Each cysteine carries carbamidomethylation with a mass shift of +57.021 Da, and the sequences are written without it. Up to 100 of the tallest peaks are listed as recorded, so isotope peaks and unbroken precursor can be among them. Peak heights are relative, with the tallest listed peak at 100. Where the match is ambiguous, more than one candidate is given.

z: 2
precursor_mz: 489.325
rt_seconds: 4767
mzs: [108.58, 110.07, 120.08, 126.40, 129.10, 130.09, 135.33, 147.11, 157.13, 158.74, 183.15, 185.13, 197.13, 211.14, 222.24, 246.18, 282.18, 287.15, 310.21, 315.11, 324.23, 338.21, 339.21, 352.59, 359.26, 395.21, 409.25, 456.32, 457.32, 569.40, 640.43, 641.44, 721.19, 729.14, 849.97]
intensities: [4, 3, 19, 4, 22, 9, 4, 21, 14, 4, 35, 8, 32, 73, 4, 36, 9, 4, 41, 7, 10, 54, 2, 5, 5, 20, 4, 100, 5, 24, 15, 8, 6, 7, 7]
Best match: [Gln->pyro-Glu]-QLLALPLVK, firm, 99%
Bond coverage: 6 of 8
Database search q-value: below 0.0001
Protein: SSD domain-containing protein (HMPREF9195_00401, A0AA87NNA2)
Neutral mass: 976.635 Da
Ion assignments: 456.32 y4, 211.14 LP internal, 338.21 b3, 310.21 a3, 246.18 y2, 183.15 LP-28 internal, 197.13 a2, 569.40 y5, 129.10 y1-18, 147.11 y1, 640.43 y6, 157.13 LA-28 internal, 324.23 LPL internal, 130.09 y1-17, 282.18 ALP internal, 185.13 LA internal, 641.44 y6 iso1, 457.32 y4 iso1, 359.26 y3, 409.25 b4, 339.21 b3 iso1

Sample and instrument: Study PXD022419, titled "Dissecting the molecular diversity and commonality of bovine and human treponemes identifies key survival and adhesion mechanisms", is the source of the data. Digestion was done with trypsin. Analysis was carried out on Q Exactive.